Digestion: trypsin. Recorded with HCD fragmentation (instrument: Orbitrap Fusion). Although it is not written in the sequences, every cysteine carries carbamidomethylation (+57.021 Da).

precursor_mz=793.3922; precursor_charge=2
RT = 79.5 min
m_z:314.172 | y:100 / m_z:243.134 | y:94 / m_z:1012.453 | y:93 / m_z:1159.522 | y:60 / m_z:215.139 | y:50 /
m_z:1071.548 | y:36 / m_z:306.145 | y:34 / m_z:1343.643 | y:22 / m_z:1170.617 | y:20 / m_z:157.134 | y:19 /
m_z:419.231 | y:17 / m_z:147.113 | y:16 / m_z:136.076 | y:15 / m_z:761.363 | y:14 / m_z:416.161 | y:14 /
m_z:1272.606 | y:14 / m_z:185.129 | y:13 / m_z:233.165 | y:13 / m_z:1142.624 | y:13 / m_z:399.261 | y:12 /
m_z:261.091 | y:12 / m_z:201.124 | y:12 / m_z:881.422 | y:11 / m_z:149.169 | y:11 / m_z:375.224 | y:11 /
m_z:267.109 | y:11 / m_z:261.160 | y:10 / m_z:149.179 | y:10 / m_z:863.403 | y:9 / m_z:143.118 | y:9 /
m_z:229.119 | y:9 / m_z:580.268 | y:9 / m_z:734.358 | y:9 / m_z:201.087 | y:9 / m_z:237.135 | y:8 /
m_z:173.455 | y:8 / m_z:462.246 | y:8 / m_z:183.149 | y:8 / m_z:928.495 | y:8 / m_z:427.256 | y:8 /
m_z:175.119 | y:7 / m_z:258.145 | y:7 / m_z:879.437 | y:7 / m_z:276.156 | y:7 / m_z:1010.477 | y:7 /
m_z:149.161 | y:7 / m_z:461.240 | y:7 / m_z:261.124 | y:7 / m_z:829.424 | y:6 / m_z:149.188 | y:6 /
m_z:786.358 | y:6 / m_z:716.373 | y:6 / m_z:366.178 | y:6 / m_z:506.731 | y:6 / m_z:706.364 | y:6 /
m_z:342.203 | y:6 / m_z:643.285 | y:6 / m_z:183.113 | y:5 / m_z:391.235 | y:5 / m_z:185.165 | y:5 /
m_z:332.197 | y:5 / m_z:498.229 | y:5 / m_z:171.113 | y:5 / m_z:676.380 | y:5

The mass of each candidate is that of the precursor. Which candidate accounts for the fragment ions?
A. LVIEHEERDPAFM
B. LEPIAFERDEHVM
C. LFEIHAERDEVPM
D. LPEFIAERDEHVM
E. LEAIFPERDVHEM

E. Matched b and y ions: 0 for A, 4 for B, 1 for C, 2 for D and 13 for E.

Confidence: firm, 99%
Fragment matches:
416.161: y3
786.358: y6
1012.453: y8
506.731: y8 2+
1159.522: y9
580.268: y9 2+
1272.606: y10
1343.643: y11
243.134: b2
314.172: b3
427.256: b4
1071.548: b9
1170.617: b10
261.091: y2-H2O
215.139: a2
399.261: a4
1142.624: a10
157.134: int AI-CO
185.129: int AI
201.087: int EA
233.165: int IF-CO
237.135: int VH
261.160: int IF
267.109: int HE
332.197: int AIF
366.178: int VHE
461.240: int EAIF
498.229: int PERD
734.358: int PERDVH